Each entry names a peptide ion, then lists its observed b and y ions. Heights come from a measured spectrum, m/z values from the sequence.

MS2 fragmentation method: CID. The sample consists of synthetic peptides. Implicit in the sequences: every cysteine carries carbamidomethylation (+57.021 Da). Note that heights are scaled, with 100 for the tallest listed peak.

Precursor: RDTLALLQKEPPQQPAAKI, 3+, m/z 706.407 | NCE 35
243.637; I=3 b4++,
260.197; I=7 y2,
272.135; I=14 b2,
279.156; I=7 b5++,
314.195; I=3 y6++,
331.234; I=6 y3,
373.183; I=2 b3,
378.224; I=2 y7++,
392.240; I=8 b7++,
402.271; I=1 y4,
456.269; I=3 b8++,
475.277; I=90 y9++,
499.324; I=31 y5,
520.317; I=6 b9++,
539.798; I=10 y10++,
557.304; I=12 b5,
584.838; I=74 b10++,
603.846; I=27 y11++,
627.382; I=17 y6,
633.364; I=33 b11++,
667.875; I=37 y12++,
670.388; I=100 b6,
724.417; I=15 y13++,
745.920; I=8 b13++,
780.959; I=18 y14++,
783.472; I=25 b7,
809.949; I=56 b14++,
816.478; I=15 y15++,
852.494; I=27 y8,
858.476; I=14 b15++,
873.020; I=15 y16++,
893.994; I=23 b16++,
911.531; I=29 b8,
923.543; I=51 y17++,
929.513; I=66 b17++,
949.547; I=93 y9,
981.057; I=23 y18++,
1039.626; I=29 b9,
1078.589; I=18 y10,
1168.668; I=17 b10,
1206.684; I=3 y11,
1265.721; I=5 b11